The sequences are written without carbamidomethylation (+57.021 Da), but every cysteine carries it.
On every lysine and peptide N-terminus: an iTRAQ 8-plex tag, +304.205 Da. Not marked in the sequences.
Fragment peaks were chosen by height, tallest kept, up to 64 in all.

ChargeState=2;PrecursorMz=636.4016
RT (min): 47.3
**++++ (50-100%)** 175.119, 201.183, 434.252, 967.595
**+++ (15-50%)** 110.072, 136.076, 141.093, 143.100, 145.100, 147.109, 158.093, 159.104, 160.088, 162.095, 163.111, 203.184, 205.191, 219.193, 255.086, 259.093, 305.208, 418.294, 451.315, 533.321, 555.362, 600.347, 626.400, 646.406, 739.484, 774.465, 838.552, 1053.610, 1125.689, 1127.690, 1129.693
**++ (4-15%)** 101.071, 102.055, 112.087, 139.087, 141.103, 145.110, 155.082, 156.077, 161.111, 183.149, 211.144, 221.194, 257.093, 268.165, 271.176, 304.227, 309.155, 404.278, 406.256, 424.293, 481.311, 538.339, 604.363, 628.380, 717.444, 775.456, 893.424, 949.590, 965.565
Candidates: {"EVIAGPLLR": "confident, 99%"}
Molecular formula: C51[13C]7H102N15[15N]O15
Monoisotopic mass: 1270.7916 Da
Error: -2.3 ppm
Source protein: Nucleoredoxin (NXN, Q6DKJ4)
Position in protein: 172-180
Organism: Homo sapiens
Precursor neutral mass: 1270.789 Da
Order not fixed by the main ion series: P6-L8
Annotated peaks: 175.119 is y(1) +R, 555.362 is y(5), 626.400 is y(6) +A, 739.484 is y(7) +I, 838.552 is y(8) +V, 434.252 is b(1) +E, 533.321 is b(2) +V, 646.406 is b(3) +I, 717.444 is b(4) +A, 774.465 is b(5) +G, 158.093 is y(1)-NH3, 271.176 is y(2)-NH3, 481.311 is y(4)-NH3, 538.339 is y(5)-NH3, 406.256 is a(1), 268.165 is internal GPL, 102.055 is Imm-E, 112.087 is Imm-R-NH3

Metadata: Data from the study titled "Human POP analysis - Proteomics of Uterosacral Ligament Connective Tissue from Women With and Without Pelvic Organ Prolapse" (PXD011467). Material from Homo sapiens was analysed. Sample conditions: material: uterosacral ligament connective tissue. Proteolysis: trypsin. For these measurements the instrument was Q Exactive.